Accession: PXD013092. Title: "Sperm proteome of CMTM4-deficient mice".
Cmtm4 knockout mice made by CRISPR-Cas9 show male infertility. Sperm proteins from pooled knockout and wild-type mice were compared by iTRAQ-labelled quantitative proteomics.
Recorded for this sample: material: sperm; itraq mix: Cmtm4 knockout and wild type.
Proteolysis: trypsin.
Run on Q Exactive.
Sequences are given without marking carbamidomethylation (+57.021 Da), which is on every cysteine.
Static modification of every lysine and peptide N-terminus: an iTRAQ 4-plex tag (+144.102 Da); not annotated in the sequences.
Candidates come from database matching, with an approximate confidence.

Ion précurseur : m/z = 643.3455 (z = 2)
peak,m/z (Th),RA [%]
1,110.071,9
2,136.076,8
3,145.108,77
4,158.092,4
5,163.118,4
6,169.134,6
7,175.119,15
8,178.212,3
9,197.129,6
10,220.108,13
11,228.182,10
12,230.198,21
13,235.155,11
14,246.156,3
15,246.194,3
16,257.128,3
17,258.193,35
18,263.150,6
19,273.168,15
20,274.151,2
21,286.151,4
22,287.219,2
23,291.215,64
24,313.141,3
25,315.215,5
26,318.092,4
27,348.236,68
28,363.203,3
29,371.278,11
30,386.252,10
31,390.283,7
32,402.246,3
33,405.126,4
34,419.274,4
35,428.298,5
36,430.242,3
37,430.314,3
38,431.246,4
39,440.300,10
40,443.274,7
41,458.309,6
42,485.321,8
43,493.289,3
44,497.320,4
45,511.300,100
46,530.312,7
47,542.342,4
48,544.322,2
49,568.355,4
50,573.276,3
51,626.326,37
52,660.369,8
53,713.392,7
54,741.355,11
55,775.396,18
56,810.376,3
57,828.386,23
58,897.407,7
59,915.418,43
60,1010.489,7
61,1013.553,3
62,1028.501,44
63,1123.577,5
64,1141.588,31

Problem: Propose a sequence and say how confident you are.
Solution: ILSSDDYGK - 0.99

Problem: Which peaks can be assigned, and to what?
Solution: 136.076 -> imm(Y), 145.108 -> whole tag, 230.198 -> a1, 258.193 -> b1, 291.215 -> y1, 318.092 -> int. SDD, 348.236 -> y2, 371.278 -> b2, 405.126 -> int. SSDD, 430.314 -> a3, 440.300 -> b3-H2O, 458.309 -> b3, 493.289 -> y3-H2O, 511.300 -> y3, 626.326 -> y4, 660.369 -> b5, 741.355 -> y5, 775.396 -> b6, 810.376 -> y6-H2O, 828.386 -> y6, 897.407 -> y7-H2O, 915.418 -> y7, 1010.489 -> y8-H2O, 1028.501 -> y8

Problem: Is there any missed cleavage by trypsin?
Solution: No site was missed.

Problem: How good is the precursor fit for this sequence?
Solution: A theoretical m/z of 643.3475 puts the error at -3.2 ppm.

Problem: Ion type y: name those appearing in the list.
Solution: y1, y2, y3, y4, y5, y6, y7 and y8.